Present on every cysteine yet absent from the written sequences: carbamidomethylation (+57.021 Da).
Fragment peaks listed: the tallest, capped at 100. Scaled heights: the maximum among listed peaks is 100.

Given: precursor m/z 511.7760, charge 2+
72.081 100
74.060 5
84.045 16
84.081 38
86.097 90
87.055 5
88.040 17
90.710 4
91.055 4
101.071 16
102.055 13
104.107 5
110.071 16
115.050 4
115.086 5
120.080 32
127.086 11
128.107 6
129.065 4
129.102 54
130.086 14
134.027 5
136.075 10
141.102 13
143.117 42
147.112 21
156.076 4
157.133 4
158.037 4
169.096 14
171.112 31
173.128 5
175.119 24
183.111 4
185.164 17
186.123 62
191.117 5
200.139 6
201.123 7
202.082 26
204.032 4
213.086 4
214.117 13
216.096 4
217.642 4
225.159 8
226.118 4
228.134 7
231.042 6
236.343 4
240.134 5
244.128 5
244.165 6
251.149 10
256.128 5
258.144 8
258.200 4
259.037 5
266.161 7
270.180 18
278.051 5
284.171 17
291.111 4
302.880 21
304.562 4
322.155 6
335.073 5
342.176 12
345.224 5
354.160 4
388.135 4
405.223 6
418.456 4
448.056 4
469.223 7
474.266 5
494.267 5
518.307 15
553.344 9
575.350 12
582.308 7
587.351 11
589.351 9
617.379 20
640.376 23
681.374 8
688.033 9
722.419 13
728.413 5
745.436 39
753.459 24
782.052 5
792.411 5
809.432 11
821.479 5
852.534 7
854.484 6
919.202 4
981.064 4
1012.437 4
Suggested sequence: NVQVLFM(+15.99)R
Match confidence: 0.99
Not ruled out: none
Modifications: oxidation on M7
Precursor mass error: -0.4 ppm
Cleavages seen: 6 of 7
Protein match: 5-oxoprolinase (Oplah, Q8K010)
Position in protein: 262-269
Protein's organism: Mus musculus
Marked peaks: 72.081 V immonium, 86.097 L/I immonium, 186.123 a2, 745.436 y6-CH4SO, 120.080 F immonium, 175.119 y1, 617.379 y5-CH4SO, 84.045 Q-NH3 immonium, 101.071 Q immonium, 518.307 y4-CH4SO, 214.117 b2, 342.176 b3, 809.432 y6, 681.374 y5, 582.308 y4, 469.223 y3, 322.155 y2, 405.223 y6^2+, 87.055 a1, 792.411 y6-NH3

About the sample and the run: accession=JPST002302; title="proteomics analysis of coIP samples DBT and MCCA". Sample origin: Mus musculus. The sample: genotype: wild type; treatment: IgG control pull-down. Proteins were cut into peptides with trypsin. The measurements used Q Exactive as the mass spectrometer and HCD for fragmentation.